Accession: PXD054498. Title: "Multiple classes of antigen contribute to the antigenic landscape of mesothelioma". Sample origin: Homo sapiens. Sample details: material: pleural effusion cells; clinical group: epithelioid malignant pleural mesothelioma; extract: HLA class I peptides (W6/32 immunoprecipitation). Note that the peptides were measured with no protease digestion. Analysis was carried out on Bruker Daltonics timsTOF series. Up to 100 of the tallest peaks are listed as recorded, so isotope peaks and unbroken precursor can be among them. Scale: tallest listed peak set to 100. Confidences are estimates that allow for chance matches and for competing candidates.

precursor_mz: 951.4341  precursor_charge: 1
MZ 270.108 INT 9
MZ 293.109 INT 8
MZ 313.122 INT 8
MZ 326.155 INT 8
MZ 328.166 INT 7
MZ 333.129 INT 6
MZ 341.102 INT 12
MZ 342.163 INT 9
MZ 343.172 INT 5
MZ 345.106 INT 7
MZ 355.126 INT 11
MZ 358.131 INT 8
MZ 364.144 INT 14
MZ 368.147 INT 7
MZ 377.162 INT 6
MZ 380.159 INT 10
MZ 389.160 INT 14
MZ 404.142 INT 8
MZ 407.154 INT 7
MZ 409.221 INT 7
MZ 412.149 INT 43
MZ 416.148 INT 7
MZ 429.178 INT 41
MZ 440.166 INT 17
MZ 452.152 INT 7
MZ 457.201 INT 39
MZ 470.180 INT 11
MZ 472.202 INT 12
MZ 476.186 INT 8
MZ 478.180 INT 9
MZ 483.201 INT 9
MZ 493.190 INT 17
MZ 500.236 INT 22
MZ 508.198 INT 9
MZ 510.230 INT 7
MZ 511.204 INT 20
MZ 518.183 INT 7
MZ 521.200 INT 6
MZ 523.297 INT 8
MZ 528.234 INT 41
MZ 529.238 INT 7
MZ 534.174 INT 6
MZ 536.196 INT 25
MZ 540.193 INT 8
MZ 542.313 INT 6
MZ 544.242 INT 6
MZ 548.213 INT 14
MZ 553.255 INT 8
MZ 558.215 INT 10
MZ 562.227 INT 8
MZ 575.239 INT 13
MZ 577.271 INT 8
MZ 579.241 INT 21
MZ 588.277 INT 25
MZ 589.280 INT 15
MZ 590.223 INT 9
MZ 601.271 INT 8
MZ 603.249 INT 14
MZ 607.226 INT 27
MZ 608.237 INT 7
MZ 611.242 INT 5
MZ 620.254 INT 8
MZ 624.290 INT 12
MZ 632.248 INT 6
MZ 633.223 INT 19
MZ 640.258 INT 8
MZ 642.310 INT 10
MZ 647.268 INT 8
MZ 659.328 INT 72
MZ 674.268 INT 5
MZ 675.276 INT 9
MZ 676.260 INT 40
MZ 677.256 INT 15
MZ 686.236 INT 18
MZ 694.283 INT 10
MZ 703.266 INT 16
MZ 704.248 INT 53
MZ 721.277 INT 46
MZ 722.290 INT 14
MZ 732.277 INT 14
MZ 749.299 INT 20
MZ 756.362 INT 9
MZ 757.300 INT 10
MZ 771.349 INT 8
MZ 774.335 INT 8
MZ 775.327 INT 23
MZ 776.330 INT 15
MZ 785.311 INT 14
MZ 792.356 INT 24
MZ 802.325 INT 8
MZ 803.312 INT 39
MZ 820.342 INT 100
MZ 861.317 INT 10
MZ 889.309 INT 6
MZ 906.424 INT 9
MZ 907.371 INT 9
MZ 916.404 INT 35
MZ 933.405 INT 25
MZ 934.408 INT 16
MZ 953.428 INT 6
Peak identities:
588.277,y_6
659.328,y_7 +A
293.109,b_2 +YE
364.144,b_3 +A
536.196,b_5 +DG
607.226,b_6 +A
721.277,b_7 +N
820.342,b_8 +V
642.310,y_7-NH3
771.349,y_8-NH3
518.183,b_5-H2O
703.266,b_7-H2O
704.248,b_7-NH3
802.325,b_8-H2O
803.312,b_8-NH3
508.198,a_5
579.241,a_6
933.405,parent-H2O
358.131,internal DGAN
589.280,y_6 isotope
608.237,b_6 isotope
722.290,b_7 isotope
934.408,parent-H2O isotope
Matches:
  YEADGANVL (firm)
Theoretical neutral mass: 950.4345 Da
Cleavages seen: 6 of 8
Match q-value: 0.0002
Protein match: Integrin beta-4 (ITGB4, P16144)
Residues: 269-277
Species: Homo sapiens
Measured neutral mass: 950.427 Da
Stretches of unproven order: Y1-E2, D4-G5